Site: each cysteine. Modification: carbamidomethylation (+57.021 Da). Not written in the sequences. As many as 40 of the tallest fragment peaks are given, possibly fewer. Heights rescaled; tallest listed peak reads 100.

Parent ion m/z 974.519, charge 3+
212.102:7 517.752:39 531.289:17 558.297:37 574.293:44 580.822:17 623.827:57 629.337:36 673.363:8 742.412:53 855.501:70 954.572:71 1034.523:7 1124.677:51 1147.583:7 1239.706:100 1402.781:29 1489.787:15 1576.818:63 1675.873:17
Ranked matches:
1) ANPNLDKGSHIVVSSYN(deam)GIVLLAGQTPR - fairly confident
Mods: deamidation on N17
Chemical formula: C128H209N37O41
Share of listed intensity explained: 94%
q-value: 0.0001
Protein match: Lipoprotein (PP_1322, Q88N90)
Position in protein: 61-88
Taxon: Pseudomonas putida
Residues the ladder does not order: A1-H10, G18-I19, G24-R28
What each peak is: 558.297 = y(5) | 629.337 = y(6) | 742.412 = y(7) | 855.501 = y(8) | 954.572 = y(9) | 1124.677 = y(11) | 1239.706 = y(12) | 1402.781 = y(13) | 1489.787 = y(14) | 1576.818 = y(15) | 1675.873 = y(16) | 517.752 = b(10)^2 | 1147.583 = b(11) | 574.293 = b(11)^2 | 623.827 = b(12)^2 | 673.363 = b(13)^2 | 212.102 = NP internal

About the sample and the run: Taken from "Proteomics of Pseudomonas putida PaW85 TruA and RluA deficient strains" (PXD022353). The sample analysed here came from Pseudomonas putida KT2440. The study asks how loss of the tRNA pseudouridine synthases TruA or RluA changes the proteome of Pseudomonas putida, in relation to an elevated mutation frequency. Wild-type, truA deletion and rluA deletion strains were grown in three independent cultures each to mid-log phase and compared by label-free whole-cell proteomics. Sample conditions: strain: PaW85 (KT2440 isogenic); material: whole cells; genotype: wild type; medium: M9 glucose + casamino acids; time: mid-log phase. The proteins were cleaved with trypsin. Mass spectrometer used: LTQ Orbitrap XL.